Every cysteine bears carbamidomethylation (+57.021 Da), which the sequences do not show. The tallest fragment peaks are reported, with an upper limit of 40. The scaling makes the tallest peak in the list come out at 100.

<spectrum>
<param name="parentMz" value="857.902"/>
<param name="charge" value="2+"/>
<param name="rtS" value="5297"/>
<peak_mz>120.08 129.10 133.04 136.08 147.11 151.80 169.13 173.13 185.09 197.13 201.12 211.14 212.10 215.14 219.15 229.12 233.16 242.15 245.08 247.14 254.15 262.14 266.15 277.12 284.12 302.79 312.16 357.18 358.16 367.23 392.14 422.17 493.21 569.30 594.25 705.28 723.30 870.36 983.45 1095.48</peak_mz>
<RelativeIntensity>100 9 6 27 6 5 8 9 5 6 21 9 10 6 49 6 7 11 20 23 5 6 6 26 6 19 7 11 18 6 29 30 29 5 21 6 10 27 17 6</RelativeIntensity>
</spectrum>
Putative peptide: VFEDLQLFETACDK (almost certain, 99%)
Chemical formula: C76H115N17O26S; Backbone bonds with an ion: 9 of 13; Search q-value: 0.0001; Protein match: Vacuolar protein sorting/targeting protein VPS10 (PEP1, P32319); Taxon: Saccharomyces cerevisiae; Observed mass: 1713.789 Da; Residues the ladder does not order: V1-F2, E3-Q6
Annotation:
m/z 120.08: Imm-F
m/z 129.10: y1-H2O
m/z 133.04: Imm-C(cam)
m/z 147.11: y1
m/z 201.12: int DL-CO
m/z 219.15: a2
m/z 229.12: int DL
m/z 242.15: int LQ
m/z 245.08: int ED
m/z 247.14: b2
m/z 262.14: y2
m/z 277.12: int FE
m/z 357.18: int DLQ
m/z 358.16: int EDL
m/z 392.14: int FED
m/z 422.17: y3
m/z 493.21: y4
m/z 594.25: y5
m/z 705.28: y6-H2O
m/z 723.30: y6
m/z 870.36: y7
m/z 983.45: y8

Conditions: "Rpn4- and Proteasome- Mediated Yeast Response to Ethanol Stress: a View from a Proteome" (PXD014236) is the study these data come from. The specimen is from Saccharomyces cerevisiae. Sample details: medium: YPD. Protease: trypsin. Data acquired on Q Exactive HF.